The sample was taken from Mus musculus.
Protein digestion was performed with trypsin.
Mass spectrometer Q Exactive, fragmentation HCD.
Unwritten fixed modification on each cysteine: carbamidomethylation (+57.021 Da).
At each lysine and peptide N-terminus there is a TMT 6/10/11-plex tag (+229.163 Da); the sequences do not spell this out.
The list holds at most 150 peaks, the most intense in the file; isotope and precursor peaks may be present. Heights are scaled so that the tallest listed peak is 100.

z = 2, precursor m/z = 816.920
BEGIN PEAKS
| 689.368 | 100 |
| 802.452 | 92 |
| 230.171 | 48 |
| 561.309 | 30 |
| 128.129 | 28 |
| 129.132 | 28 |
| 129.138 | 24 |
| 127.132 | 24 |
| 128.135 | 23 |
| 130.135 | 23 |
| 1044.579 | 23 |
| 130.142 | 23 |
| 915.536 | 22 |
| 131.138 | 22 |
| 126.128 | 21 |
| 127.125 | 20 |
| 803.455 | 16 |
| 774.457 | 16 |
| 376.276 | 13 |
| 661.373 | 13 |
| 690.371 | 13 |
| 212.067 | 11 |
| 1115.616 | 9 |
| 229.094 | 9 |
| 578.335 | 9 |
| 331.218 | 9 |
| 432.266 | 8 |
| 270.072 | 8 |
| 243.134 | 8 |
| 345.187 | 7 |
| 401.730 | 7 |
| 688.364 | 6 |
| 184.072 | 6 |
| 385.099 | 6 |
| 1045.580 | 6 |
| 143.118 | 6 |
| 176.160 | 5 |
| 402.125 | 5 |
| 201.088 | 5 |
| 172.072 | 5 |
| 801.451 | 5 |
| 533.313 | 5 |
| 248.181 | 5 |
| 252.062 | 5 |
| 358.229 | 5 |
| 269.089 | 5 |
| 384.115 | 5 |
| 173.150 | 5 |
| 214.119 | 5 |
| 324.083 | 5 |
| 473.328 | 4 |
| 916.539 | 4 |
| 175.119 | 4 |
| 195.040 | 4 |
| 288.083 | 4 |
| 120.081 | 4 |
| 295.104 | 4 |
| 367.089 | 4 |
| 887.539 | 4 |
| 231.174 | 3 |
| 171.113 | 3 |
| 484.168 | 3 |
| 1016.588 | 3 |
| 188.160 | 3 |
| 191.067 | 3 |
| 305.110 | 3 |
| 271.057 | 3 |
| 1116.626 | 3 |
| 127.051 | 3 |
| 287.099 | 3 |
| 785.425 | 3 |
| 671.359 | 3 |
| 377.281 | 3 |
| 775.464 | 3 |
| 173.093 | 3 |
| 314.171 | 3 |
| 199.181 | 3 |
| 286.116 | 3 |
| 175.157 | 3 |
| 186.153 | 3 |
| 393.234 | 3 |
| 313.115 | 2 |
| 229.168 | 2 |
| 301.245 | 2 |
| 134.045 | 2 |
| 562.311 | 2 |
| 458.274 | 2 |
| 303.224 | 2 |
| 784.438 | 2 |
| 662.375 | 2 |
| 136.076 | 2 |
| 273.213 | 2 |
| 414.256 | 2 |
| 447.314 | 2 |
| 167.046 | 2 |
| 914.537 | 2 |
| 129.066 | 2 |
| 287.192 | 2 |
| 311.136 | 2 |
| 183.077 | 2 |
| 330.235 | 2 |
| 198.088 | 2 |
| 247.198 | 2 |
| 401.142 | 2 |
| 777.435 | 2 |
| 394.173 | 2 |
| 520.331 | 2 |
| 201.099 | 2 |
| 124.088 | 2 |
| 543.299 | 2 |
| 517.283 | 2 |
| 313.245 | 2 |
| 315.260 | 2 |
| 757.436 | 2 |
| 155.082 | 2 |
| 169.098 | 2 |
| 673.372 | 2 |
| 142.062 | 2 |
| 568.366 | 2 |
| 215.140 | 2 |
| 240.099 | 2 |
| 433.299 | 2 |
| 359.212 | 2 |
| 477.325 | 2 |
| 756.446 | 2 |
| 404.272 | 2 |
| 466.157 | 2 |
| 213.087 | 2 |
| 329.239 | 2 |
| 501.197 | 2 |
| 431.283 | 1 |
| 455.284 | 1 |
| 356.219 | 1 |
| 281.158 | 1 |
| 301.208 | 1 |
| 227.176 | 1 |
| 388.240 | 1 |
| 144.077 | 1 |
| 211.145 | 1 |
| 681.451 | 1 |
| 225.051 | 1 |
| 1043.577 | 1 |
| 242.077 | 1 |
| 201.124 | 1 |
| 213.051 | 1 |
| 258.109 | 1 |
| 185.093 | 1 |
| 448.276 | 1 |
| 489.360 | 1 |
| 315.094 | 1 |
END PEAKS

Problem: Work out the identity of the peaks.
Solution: 689.37 [b4], 802.45 [b5], 230.17 [intact tag], 561.31 [b3], 128.13 [reporter ion], 129.13 [reporter ion], 129.14 [reporter ion], 127.13 [reporter ion], 128.14 [reporter ion], 130.14 [reporter ion], 1044.58 [b7], 130.14 [reporter ion], 915.54 [b6], 131.14 [reporter ion], 126.13 [reporter ion], 127.13 [reporter ion], 803.46 [b5 iso1], 774.46 [a5], 661.37 [a4], 690.37 [b4 iso1], 1115.62 [b8], 229.09 [internal NN], 331.22 [b1], 432.27 [b2], 243.13 [internal IE], 1045.58 [b7 iso1], 143.12 [internal AV-28], 402.13 [y4-17], 201.09 [internal EA], 172.07 [internal NG], 533.31 [a3], 214.12 [internal VN], 916.54 [b6 iso1], 288.08 [y3-17], 887.54 [a6], 231.17 [intact tag iso1], 171.11 [internal AV], 1016.59 [a7], 191.07 [y2], 305.11 [y3], 1116.63 [b8 iso1], 287.10 [y3-18], 785.43 [b5-17], 671.36 [b4-18], 775.46 [a5 iso1], 173.09 [internal EA-28], 314.17 [internal IEA], 199.18 [internal LI-28], 286.12 [internal NNG], 134.05 [y1], 562.31 [b3 iso1], 303.22 [a1], 784.44 [b5-18], 662.38 [a4 iso1], 414.26 [b2-18], 183.08 [internal EA-18], 401.14 [y4-18], 201.10 [internal NN-28], 543.30 [b3-18], 215.14 [internal IE-28], 240.10 [internal EQ-18], 404.27 [a2], 501.20 [y5-17], 356.22 [internal LIE], 227.18 [internal LI], 144.08 [internal NG-28], 258.11 [internal EQ]

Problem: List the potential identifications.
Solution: TTEQLIEAVNNGD (high, 99%)

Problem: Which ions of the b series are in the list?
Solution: b1, b2, b3, b4, b5, b6, b7 and b8.